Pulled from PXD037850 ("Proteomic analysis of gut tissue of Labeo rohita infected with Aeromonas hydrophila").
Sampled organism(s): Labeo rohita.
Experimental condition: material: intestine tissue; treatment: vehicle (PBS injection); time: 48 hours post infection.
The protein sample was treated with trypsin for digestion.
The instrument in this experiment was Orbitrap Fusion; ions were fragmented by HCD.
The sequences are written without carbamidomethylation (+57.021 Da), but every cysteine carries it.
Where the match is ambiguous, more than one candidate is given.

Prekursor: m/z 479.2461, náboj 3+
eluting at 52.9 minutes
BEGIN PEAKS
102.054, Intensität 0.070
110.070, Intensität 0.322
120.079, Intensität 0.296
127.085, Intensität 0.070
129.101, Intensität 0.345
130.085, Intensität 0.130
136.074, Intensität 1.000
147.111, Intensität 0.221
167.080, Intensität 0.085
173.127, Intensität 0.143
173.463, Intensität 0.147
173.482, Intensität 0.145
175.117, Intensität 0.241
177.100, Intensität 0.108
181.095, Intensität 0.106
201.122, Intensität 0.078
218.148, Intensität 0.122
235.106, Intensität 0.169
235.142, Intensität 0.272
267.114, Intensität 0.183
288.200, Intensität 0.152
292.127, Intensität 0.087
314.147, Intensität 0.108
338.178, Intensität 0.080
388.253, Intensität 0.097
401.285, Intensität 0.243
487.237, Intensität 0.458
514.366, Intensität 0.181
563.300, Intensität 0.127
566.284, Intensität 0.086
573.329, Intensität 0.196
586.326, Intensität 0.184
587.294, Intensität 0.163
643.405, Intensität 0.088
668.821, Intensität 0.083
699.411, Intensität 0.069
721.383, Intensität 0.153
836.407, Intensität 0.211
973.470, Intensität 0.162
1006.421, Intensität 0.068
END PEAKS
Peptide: VYTVHDGFEGLAK - 99%
Modifications: none | Molecular formula: C66H98N16O20 | Error: +1.5 ppm | Bonds covered: 8 of 12 | From protein: ATP-dependent 6-phosphofructokinase (ROHU_023134, A0A498N2N2) | Measured neutral mass: 1434.716 Da | Order not fixed by the main ion series: T3-V4, G7-E9, G10-L11
Assigned peaks:
102.054  E immonium
110.070  H immonium
120.079  F immonium
129.101  y1-H2O
130.085  y1-NH3
136.074  Y immonium
147.111  y1
201.122  y2-NH3
218.148  y2
235.142  a2
338.178  int(TVH)
388.253  y4
487.237  y9^2+
587.294  y11^2+
668.821  y12^2+
721.383  y7
836.407  y8
973.470  y9